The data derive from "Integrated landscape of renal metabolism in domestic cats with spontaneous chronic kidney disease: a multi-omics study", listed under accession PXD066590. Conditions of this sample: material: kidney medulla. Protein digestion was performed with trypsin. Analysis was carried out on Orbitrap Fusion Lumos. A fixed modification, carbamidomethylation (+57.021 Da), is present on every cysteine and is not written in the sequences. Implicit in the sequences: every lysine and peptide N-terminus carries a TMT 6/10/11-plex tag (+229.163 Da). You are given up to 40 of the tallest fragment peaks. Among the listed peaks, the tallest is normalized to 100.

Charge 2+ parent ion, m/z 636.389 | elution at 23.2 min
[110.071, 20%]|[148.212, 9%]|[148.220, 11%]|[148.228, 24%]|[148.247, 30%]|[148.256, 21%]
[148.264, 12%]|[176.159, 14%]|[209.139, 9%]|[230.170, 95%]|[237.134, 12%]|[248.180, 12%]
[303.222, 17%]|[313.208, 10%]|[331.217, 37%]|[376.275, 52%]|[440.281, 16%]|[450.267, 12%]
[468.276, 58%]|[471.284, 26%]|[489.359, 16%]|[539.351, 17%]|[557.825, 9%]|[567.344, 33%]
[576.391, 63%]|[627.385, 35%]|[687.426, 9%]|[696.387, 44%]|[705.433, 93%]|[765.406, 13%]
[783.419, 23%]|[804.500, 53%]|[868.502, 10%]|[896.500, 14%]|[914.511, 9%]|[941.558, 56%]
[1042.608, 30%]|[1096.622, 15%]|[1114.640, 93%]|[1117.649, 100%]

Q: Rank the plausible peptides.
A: THVESLK
Chance of being right: 0.99
Could also be: n/a

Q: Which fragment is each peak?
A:
* 376.275 = y1 +K
* 489.359 = y2 +L
* 576.391 = y3 +S
* 705.433 = y4 +E
* 804.500 = y5 +V
* 941.558 = y6 +H
* 471.284 = y6^2
* 331.217 = b1 +T
* 468.276 = b2 +H
* 567.344 = b3 +V
* 696.387 = b4 +E
* 783.419 = b5 +S
* 896.500 = b6 +L
* 687.426 = y4-H2O
* 450.267 = b2-H2O
* 765.406 = b5-H2O
* 303.222 = a1
* 440.281 = a2
* 539.351 = a3
* 868.502 = a6
* 627.385 = p-H2O^2
* 209.139 = HV-CO internal
* 237.134 = HV internal
* 110.071 = imm. H
* 230.170 = whole tag

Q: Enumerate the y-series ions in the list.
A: y1, y2, y3, y4, y5 and y6.

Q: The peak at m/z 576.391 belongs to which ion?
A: m/z 576.391 corresponds to y3, i.e. the last 3 residues (SLK), charge 1+.